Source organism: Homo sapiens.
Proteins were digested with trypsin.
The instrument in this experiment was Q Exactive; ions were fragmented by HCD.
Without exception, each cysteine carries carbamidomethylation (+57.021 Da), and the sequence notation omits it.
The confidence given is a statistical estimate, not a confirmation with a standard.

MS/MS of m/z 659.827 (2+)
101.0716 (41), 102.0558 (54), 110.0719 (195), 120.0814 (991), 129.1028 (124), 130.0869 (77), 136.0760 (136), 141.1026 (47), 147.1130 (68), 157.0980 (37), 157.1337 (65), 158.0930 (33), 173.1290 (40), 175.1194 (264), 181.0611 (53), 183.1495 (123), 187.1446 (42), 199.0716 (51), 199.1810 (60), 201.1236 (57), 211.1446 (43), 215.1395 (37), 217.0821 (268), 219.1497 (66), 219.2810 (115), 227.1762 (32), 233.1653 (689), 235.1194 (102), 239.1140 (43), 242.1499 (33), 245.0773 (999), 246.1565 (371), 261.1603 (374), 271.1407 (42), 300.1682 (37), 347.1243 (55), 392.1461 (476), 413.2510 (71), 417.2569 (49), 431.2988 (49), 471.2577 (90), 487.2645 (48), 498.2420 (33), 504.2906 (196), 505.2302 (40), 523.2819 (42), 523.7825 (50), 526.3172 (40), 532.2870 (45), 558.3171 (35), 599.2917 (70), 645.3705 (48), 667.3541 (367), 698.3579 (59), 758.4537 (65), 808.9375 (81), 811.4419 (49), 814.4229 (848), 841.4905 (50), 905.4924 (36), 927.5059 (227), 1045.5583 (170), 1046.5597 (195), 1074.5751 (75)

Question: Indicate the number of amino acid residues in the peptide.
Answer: Length: 9 residues.

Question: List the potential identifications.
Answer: DEFIFYSK(gg)R
Reliability: secure, 99%

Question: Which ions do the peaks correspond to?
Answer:
- 102.0558: Imm-E
- 120.0814: Imm-F
- 136.0760: Imm-Y
- 158.0930: y1-NH3
- 175.1194: y1
- 217.0821: a2
- 233.1653: internal FI-CO
- 245.0773: b2
- 261.1603: internal FI
- 392.1461: b3
- 417.2569: y2
- 487.2645: y3-NH3
- 504.2906: y3
- 505.2302: b4
- 667.3541: y4
- 814.4229: y5
- 927.5059: y6
- 1074.5751: y7

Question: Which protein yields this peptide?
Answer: Uridine-cytidine kinase-like 1 (UCKL1, Q9NWZ5), residues 348 to 356.

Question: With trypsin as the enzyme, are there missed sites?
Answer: No, none.

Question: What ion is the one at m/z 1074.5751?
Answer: m/z 1074.5751 is due to y7, that is, the last 7 residues (FIFYSKR), charge 1+.

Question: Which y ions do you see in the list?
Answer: y1, y2, y3, y4, y5, y6 and y7.